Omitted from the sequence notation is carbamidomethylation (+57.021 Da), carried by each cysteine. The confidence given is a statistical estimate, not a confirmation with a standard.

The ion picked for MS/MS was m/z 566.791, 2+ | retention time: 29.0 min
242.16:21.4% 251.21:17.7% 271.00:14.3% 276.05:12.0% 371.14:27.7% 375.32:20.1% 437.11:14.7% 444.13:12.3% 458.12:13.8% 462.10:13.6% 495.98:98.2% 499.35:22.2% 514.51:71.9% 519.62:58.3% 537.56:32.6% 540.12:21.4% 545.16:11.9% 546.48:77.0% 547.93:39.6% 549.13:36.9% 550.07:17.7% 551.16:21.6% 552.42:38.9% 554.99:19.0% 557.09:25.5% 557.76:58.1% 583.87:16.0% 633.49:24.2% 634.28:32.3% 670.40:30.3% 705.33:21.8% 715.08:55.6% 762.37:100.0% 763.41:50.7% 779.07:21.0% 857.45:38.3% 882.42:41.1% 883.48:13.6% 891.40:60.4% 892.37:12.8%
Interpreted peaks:
* 375.32 = y3 +SLR
* 634.28 = y6 +DGS
* 705.33 = y7 +A
* 762.37 = y8 +G
* 891.40 = y9 +E
* 495.98 = y10^2 +V
* 242.16 = b3 +AAV
* 371.14 = b4 +E
* 499.35 = b6 +GA
* 557.76 = precursor-H2O^2
* 763.41 = y8+i
* 892.37 = y9+i
ID: AAVEGADGSSLR (confidence 99%)
Chemical formula: C45H77N15O19 | Monoisotopic mass: 1131.5520 Da | Explained intensity: 39% | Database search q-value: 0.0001 | Measured neutral mass: 1131.567 Da | Order not shown by the fragments: D7-S9, S10-R12

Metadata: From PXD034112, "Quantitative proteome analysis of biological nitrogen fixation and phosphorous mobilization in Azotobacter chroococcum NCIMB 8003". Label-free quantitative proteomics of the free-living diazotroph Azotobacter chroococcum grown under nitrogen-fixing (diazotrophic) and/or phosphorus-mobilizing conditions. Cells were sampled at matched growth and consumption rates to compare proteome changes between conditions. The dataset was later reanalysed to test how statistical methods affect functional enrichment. The sample: organism: Azotobacter chroococcum; strain: NCIMB 8003; material: cells. The peptides come from proteins digested with trypsin. The spectra come from Orbitrap Fusion, and fragmentation was by CID. Fragment m/z values are accurate only to about 0.5.